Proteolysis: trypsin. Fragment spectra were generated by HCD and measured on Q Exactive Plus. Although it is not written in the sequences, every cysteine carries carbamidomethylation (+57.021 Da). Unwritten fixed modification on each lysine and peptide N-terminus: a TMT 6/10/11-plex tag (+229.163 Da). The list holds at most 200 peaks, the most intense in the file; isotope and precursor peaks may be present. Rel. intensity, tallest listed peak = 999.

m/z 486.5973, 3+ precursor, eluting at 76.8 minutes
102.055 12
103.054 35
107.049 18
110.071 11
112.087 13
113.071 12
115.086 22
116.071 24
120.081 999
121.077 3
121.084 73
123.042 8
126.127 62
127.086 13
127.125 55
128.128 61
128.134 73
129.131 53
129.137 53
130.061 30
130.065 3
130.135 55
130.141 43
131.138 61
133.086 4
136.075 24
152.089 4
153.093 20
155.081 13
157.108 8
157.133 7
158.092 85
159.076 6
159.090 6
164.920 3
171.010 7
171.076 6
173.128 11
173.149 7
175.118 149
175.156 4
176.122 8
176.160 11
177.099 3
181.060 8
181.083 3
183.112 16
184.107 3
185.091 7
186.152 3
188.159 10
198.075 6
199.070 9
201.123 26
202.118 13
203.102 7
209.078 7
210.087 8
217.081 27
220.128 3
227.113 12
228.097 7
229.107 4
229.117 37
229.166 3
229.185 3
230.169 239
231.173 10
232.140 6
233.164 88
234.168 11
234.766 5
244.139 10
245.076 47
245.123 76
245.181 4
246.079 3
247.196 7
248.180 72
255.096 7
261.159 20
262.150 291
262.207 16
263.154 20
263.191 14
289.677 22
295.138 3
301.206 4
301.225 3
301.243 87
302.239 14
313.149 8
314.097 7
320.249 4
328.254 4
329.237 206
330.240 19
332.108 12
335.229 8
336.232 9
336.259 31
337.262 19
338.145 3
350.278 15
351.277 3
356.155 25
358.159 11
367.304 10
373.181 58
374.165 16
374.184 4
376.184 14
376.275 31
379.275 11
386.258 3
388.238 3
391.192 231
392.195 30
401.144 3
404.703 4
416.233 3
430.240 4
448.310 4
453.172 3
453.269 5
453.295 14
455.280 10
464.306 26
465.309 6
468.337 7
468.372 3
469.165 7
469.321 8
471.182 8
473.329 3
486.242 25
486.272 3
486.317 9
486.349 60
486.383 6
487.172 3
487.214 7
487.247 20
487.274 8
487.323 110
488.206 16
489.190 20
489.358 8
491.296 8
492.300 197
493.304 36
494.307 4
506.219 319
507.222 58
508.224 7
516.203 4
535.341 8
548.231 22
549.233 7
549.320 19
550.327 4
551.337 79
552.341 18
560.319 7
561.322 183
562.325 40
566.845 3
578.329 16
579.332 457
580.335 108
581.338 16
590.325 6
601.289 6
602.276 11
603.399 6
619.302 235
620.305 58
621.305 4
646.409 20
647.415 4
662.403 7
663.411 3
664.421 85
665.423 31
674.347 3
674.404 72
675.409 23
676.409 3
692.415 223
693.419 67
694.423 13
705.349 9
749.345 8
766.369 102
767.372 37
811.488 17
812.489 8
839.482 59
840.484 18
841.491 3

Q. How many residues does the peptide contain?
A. 10 residues long.

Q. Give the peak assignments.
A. 175.12 y1 +R | 262.15 y2 +S | 391.19 y3 +E | 506.22 y4 +D | 619.30 y5 +L | 766.37 y6 +F | 329.24 b1 +V | 492.30 b2 +Y | 579.33 b3 +S | 692.42 b4 +L | 839.48 b5 +F | 157.11 y1-H2O | 158.09 y1-NH3 | 244.14 y2-H2O | 245.12 y2-NH3 | 373.18 y3-H2O | 374.17 y3-NH3 | 488.21 y4-H2O | 489.19 y4-NH3 | 601.29 y5-H2O | 602.28 y5-NH3 | 749.35 y6-NH3 | 561.32 b3-H2O | 674.40 b4-H2O | 301.24 a1 | 464.31 a2 | 551.34 a3 | 664.42 a4 | 811.49 a5 | 173.13 int(SL-CO) | 183.11 int(SL-H2O) | 199.07 int(ES-H2O) | 201.12 int(SL) | 217.08 int(ES) | 229.12 int(LD) | 233.16 int(LF-CO) | 245.08 int(DE) | 261.16 int(LF) | 314.10 int(DES-H2O) | 332.11 int(DES) | 358.16 int(LDE) | 376.18 int(FLD) | 102.06 immonium E | 112.09 immonium R-NH3 | 120.08 immonium F | 136.08 immonium Y | 230.17 intact tag | 126.13 tag reporter | 127.13 tag reporter | 128.13 tag reporter | 128.13 tag reporter | 129.13 tag reporter | 129.14 tag reporter | 130.14 tag reporter | 130.14 tag reporter | 131.14 tag reporter | 121.08 immonium F M+1 | 176.12 y1 M+1 | 231.17 intact tag M+1 | 234.17 int(LF-CO) M+1 | 246.08 int(DE) M+1 | 263.15 y2 M+1 | 330.24 b1 M+1 | 374.18 y3-H2O M+1 | 392.20 y3 M+1 | 465.31 a2 M+1 | 493.30 b2 M+1 | 494.31 b2 M+2 | 507.22 y4 M+1 | 508.22 y4 M+2 | 552.34 a3 M+1 | 562.33 b3-H2O M+1 | 580.34 b3 M+1 | 581.34 b3 M+2 | 620.31 y5 M+1 | 621.31 y5 M+2 | 665.42 a4 M+1 | 675.41 b4-H2O M+1 | 676.41 b4-H2O M+2 | 693.42 b4 M+1 | 694.42 b4 M+2 | 767.37 y6 M+1 | 812.49 a5 M+1 | 840.48 b5 M+1 | 841.49 b5 M+2

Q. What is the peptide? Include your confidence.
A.
  VYSLFLDESR (confident)

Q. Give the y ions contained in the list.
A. y1, y2, y3, y4, y5 and y6.

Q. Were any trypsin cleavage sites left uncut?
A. Count: 0.

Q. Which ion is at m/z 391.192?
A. mz=391.192; ion=y3; description=the last 3 residues (ESR), charge 1+